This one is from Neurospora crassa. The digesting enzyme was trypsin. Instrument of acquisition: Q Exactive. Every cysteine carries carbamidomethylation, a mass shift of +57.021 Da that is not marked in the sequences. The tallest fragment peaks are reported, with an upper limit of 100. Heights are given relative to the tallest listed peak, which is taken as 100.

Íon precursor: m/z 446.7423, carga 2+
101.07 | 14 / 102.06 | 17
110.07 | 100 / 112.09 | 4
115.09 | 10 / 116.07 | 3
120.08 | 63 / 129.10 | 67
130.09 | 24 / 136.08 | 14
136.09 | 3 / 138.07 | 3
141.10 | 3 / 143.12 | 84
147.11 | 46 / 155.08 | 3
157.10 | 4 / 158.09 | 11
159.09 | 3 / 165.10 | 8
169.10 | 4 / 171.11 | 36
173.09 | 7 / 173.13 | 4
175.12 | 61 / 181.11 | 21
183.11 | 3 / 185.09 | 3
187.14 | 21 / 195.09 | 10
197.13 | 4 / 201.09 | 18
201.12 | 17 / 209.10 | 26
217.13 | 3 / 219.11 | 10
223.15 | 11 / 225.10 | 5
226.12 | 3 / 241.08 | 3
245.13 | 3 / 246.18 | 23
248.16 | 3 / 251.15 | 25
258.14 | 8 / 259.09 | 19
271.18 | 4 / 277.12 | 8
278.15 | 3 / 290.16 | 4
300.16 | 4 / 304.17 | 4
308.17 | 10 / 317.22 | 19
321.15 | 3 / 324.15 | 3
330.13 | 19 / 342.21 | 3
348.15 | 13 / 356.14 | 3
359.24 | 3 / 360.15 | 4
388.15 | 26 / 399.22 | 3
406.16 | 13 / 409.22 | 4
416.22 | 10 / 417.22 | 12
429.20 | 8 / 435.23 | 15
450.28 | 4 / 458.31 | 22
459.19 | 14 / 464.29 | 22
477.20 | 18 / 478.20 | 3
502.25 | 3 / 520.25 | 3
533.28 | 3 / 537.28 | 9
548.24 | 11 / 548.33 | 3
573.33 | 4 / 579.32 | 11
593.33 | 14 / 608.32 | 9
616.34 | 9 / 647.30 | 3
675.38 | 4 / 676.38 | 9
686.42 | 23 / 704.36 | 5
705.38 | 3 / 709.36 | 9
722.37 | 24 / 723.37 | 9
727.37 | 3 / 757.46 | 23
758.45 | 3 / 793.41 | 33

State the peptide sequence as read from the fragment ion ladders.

The precursor sits at m/z 446.7423 with charge 2+, so the neutral mass is 891.470 Da.

The y ions, taken from the C-terminus, build up from water plus a proton (19.018):
y1 147.11: +128.09 = K
y2 246.18: +99.07 = V
y3 317.22: +71.04 = A
y4 464.29: +147.07 = F
y5 593.33: +129.04 = E
y6 722.37: +129.04 = E
y7 793.41: +71.04 = A
Last y -> MH+ (whole peptide): 99.07 = V

We read the b series from the N-terminus, starting from a proton (1.007):
b2 171.11: +170.10 = a mass that would fit A + V, or G + L/I
b3 300.16: +129.05 = E
b4 429.20: +129.04 = E
b6 647.30: +218.10 = a mass that would fit A + F
Taking water and the last b ion from MH+ leaves 227.17 = a mass that would fit K + V

Matched peptide: VAEEFAVK. Calculated mass: 891.470 Da.

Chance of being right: 99%
What each peak is: y1 at 147.11; y2 at 246.18; y3 at 317.22; y4 at 464.29; y5 at 593.33; y6 at 722.37; y7 at 793.41; b2 at 171.11; b3 at 300.16; b4 at 429.20; b6 at 647.30; y1-H2O at 129.10; y1-NH3 at 130.09; y6-H2O at 704.36; a2 at 143.12; internal AEE at 330.13; internal EFA at 348.15; internal EEF-H2O at 388.15; internal EEF at 406.16; internal AEEF at 477.20; Imm-E at 102.06; Imm-F at 120.08